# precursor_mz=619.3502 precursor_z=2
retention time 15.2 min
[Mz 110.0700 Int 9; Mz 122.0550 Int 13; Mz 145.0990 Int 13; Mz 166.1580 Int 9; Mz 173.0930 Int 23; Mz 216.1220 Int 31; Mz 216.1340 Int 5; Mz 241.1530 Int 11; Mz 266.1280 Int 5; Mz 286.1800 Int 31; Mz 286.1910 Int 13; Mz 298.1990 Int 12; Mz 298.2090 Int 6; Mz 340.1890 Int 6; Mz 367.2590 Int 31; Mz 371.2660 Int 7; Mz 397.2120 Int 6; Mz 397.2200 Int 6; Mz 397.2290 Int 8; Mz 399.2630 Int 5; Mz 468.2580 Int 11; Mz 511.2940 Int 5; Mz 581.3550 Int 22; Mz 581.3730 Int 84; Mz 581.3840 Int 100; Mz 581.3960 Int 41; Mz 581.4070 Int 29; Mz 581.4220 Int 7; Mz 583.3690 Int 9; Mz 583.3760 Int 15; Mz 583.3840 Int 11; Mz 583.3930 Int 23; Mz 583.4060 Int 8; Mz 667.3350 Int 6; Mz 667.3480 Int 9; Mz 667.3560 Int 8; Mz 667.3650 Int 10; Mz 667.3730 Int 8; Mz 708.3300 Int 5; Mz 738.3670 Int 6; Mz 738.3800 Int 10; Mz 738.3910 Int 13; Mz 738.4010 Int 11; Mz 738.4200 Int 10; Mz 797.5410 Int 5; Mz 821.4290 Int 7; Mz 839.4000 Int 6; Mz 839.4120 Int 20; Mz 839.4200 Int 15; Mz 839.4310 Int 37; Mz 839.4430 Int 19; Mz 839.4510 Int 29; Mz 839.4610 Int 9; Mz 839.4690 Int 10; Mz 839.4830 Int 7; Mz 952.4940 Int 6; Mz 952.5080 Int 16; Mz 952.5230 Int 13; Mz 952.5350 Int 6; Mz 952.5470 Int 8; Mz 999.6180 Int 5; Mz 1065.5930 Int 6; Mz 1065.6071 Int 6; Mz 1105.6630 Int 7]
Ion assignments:
mz,ion
397.2200,y4
468.2580,y5
667.3560,y7
738.3910,y8
839.4310,y9
952.5230,y10
1065.6071,y11
173.0930,b2
286.1800,b3
399.2630,b4
821.4290,y9-H2O
145.0990,a2
371.2660,a4
110.0700,imm H
Possible sequences:
- TALITAAQAGHAI (confidence 0.99)
Molecular formula: C54H92N16O17 | Explained intensity: 20% | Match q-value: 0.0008 | Protein match: Ankyrin repeat domain-containing protein 33B (ANKRD33B, A6NCL7) | Organism: Homo sapiens | Measured neutral mass: 1236.686 Da

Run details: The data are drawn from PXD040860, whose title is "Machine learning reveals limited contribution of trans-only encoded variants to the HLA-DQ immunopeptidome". The sample comes from Homo sapiens. Experimental condition: run type: fraction series; strain: IHW09090; material: HLA-homozygous B lymphoblastoid cells; medium: RPMI with 15% fetal bovine serum and sodium pyruvate; extract: HLA-DQ-bound peptides (SPVL3 antibody affinity eluate); fraction: RP-HPLC fraction 20. Measurement was carried out with no protease digestion. MS instrument: TripleTOF 5600.